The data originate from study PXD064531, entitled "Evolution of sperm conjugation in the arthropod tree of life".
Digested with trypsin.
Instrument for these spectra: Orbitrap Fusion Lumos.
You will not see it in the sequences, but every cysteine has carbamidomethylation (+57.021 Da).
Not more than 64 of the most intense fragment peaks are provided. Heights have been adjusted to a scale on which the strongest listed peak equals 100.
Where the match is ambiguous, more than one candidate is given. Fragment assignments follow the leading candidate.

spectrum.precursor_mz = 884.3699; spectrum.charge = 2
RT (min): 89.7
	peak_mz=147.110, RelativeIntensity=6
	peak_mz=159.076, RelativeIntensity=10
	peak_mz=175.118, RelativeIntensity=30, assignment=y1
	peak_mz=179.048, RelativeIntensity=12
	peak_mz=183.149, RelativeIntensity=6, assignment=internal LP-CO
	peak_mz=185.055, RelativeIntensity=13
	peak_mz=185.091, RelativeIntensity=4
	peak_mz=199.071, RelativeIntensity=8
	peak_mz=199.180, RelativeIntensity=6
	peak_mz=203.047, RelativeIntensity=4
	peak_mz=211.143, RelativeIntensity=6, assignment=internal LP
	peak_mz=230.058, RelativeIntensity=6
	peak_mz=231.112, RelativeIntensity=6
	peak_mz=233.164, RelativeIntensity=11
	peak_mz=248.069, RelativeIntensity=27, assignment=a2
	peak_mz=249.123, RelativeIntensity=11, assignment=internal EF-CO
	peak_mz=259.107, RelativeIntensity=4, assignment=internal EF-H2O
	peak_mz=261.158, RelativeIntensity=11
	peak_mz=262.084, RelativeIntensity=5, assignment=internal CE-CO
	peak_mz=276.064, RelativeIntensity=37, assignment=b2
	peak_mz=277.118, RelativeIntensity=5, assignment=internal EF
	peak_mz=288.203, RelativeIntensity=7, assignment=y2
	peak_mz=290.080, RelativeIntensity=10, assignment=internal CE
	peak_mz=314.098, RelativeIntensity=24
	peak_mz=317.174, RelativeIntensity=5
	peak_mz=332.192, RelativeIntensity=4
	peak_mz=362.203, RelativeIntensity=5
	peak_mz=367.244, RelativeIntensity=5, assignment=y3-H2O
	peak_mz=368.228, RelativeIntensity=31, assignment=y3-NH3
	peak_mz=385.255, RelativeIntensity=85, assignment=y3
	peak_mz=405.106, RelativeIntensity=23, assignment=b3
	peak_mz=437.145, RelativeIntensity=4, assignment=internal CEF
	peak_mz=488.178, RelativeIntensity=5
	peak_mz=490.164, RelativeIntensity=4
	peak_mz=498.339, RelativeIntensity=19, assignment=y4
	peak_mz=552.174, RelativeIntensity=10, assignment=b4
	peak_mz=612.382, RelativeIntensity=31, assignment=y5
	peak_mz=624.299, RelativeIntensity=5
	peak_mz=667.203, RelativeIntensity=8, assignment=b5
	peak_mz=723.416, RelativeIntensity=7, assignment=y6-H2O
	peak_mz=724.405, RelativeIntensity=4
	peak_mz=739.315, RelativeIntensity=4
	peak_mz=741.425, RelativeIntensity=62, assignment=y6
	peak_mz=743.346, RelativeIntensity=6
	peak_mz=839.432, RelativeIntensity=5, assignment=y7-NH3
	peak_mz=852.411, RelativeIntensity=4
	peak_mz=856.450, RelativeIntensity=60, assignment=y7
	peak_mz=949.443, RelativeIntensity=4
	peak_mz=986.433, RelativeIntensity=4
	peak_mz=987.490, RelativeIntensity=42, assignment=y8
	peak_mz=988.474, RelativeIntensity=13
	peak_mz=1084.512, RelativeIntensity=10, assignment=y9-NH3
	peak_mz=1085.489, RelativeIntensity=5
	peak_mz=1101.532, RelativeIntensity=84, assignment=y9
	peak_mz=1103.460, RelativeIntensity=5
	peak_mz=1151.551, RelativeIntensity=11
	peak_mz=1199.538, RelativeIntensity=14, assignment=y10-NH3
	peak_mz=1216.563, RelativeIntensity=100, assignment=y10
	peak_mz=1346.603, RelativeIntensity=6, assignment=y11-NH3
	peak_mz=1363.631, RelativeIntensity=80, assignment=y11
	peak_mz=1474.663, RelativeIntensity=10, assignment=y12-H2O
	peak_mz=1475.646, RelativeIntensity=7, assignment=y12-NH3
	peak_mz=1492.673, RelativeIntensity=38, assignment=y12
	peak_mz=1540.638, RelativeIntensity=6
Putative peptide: N(+0.98)CEFDNMDENLPIR
Probability correct: 99%
Mods: deamidation on N1; Elemental formula: C72H110N20O28S2; Theoretical neutral mass: 1766.7240 Da; Cleavages seen: 12 of 13; From protein: Uncharacterized protein (g.14010, A0A1B6GST4); Protein positions: 106-119; Stretches of unproven order: N1-C2